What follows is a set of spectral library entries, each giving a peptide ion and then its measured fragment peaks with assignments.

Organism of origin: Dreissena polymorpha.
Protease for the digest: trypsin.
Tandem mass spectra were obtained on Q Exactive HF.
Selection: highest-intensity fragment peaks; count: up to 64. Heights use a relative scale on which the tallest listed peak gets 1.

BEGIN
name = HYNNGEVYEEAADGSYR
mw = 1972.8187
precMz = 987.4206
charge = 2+
mass/charge    Relative       label
136.075        0.10           immonium Y
138.055        0.35
168.064        0.14
175.119        0.22           y1
186.075        0.08
204.087        0.37
273.134        0.80           a2
301.130        0.96           b2
397.159        0.37           b3-H2O
415.165        0.06
482.236        1.00           y4
529.214        0.07           b4
597.262        0.08           y5
715.279        0.09           b6
739.335        0.17           y7
741.827        0.08
814.349        0.08           b7
825.365        0.09
868.375        0.10           y8
978.406        0.07           prec-H2O^2+
979.399        0.17           y9-H2O
997.420        0.09           y9
1160.492       0.47           y10
1161.475       0.21
1162.505       0.08
1259.545       0.30           y11
1261.526       0.07
1389.581       0.07
1445.614       0.18           y13
1559.662       0.11           y14
1560.642       0.10
1656.699       0.07
1657.676       0.09
1673.704       0.60           y15
1836.758       0.11           y16
END
Probability correct: 99%

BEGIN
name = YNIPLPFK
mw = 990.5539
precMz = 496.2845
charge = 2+
mass/charge    Relative       label
70.066         0.09           immonium P
84.082         0.01           immonium K-NH3
86.097         0.11           immonium L/I
91.055         0.02
119.050        0.02
129.103        0.05           y1-H2O
130.087        0.03           y1-NH3
136.076        1.00           immonium Y
147.044        0.06
147.113        0.14           y1
183.149        0.06           internal-IP-CO
191.081        0.02
200.140        0.04           internal-NI-CO
211.144        0.10           internal-IP
217.133        0.13           internal-PF-CO
228.134        0.01           internal-NI
233.092        0.23
245.129        0.15           internal-PF
250.119        0.10           a2
261.087        0.19           b2-NH3
263.139        0.05
276.168        0.01           y2-H2O
278.114        0.80           b2
294.181        0.15           y2
301.189        0.03           y5^2+
308.197        0.02           internal-PLP
346.176        0.07
373.225        0.05           y3-H2O
391.234        0.99           y3
427.271        0.01
455.267        0.01           internal-PLPF
486.310        0.01           y4-H2O
504.319        0.09           y4
601.371        0.34           y5
714.459        0.07           y6
828.494        0.02           y7
END
Probability correct: 99%

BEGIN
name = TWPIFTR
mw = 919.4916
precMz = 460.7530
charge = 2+
mass/charge    Relative       label
70.066         0.31           immonium P
72.082         0.05
74.061         0.10           a1
84.045         0.01
84.081         0.06
85.040         0.08
86.097         0.10           immonium L/I
89.060         0.13
101.071        0.02
112.087        0.02           immonium R-NH3
115.087        0.01
120.081        0.06           immonium F
129.066        0.44
129.102        0.09
130.066        0.01
130.086        0.02
132.081        0.29
133.043        0.01
133.086        0.08
143.082        0.02
144.080        0.01
147.113        0.03
158.093        0.01           y1-NH3
159.092        0.08           immonium W
169.134        0.02
170.060        0.02
175.119        0.14           y1
183.149        0.30           internal-PI-CO
187.087        0.36
197.128        0.01
211.144        0.17           internal-PI
215.119        0.01
244.109        0.01
249.123        0.04           internal-FT
259.140        0.05           y2-NH3
260.139        0.68           a2
270.124        0.01           b2-H2O
276.167        0.05           y2
280.112        0.04
288.134        0.16           b2
289.457        0.01
310.213        0.02
317.189        0.13           y5^2+
358.212        0.04           internal-PIF
406.207        0.10           y3-NH3
423.235        0.28           y3
423.289        0.01
536.320        0.17           y4
569.404        0.01
615.363        0.02           y5-H2O
616.346        0.06           y5-NH3
633.372        1.00           y5
END
Probability correct: 99%

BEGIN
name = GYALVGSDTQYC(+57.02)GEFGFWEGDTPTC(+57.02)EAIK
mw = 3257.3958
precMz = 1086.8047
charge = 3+
mass/charge    Relative       label
260.197        0.09           y2
288.134        0.08           internal-WE-CO
290.080        0.11           internal-C(+57.02)E
292.129        0.83           b3
299.103        0.10
303.172        0.07
306.160        0.08
316.130        0.14           internal-WE
326.171        0.08
331.235        0.12           y3
334.151        0.09
341.218        0.05           internal-ALVG
346.177        0.05
347.102        0.36           internal-C(+57.02)GE
360.194        0.07
361.118        0.11           internal-C(+57.02)EA
377.218        0.11           a4
391.201        0.06
405.213        0.25           b4
409.707        0.08           y7^2+
432.192        0.09
454.230        0.08
460.186        0.05           internal-TPTC(+57.02)
460.276        0.15           y4
476.286        0.13           a5
488.179        0.17           internal-WEGD
504.280        0.17           b5
547.320        0.10
559.219        0.24           internal-PTC(+57.02)EA
620.308        0.18           y5
635.246        0.08
652.262        0.09
672.303        0.14           internal-PTC(+57.02)EAI
680.272        0.04
721.355        0.09           y6
818.409        1.00           y7
864.408        0.04           b9
875.425        0.05
881.996        0.09
903.508        0.15
919.454        0.52           y8
972.551        0.39
1034.488       0.18           y9
1065.554       0.04
1066.074       0.05
1073.489       0.15           y10-H2O
1074.473       0.08           y10-NH3
1091.503       0.98           y10
1117.654       0.08
1132.583       0.30
1155.532       0.04           b11
1202.542       0.22           y11-H2O
1220.543       0.55           y11
1279.651       0.27
1380.697       0.44
1406.629       0.44           y12
1493.783       0.22
1495.767       0.08
1501.662       0.05
1553.696       0.09           y13
1610.702       0.15           y14
1657.846       0.09
1713.843       0.19
1758.787       0.05
END
Probability correct: 99%

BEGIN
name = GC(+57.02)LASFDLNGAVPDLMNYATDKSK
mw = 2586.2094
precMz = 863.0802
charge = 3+
mass/charge    Relative       label
190.064        0.08           a2
201.033        0.15
201.123        0.04
207.113        0.03           internal-SF-CO
213.086        0.10           internal-PD
217.135        0.03
218.037        0.03
218.059        0.58           b2
228.134        0.04           internal-LN
235.108        0.04           internal-SF
240.135        0.23
243.109        0.16           internal-NGA
244.093        0.06
246.127        0.03
274.188        0.07
311.172        0.04
326.170        0.10           internal-PDL
331.144        0.25           b3
339.170        0.03
350.135        0.14           internal-SFD
358.142        0.03
362.241        0.04           y3
402.182        0.06           b4
421.174        0.03           internal-ASFD
471.220        0.08
534.257        0.03
573.269        0.03
578.302        0.09
649.354        0.11           y6
687.310        0.06
688.304        0.03
691.836        0.14           y12^2+
706.316        0.03
721.334        0.03
805.372        0.06
812.414        0.10           y7
821.376        0.06
926.465        0.15           y8
984.444        0.03
1021.441       0.09
1024.614       0.08
1054.545       0.06
1055.502       0.08
1057.500       0.16           y9
1067.490       0.07
1085.482       0.04
1149.512       0.07
1154.556       0.08
1157.558       0.06
1168.571       0.03
1170.574       0.16           y10
1285.619       0.03           y11
1297.617       0.04
1364.649       0.09           y12-H2O
1368.639       0.04
1382.273       0.03
1382.661       1.00           y12
1481.739       0.13           y13
1482.718       0.07
1552.781       0.03           y14
1609.802       0.10           y15
1686.784       0.03
1687.754       0.03
1724.851       0.03
END
Probability correct: 99%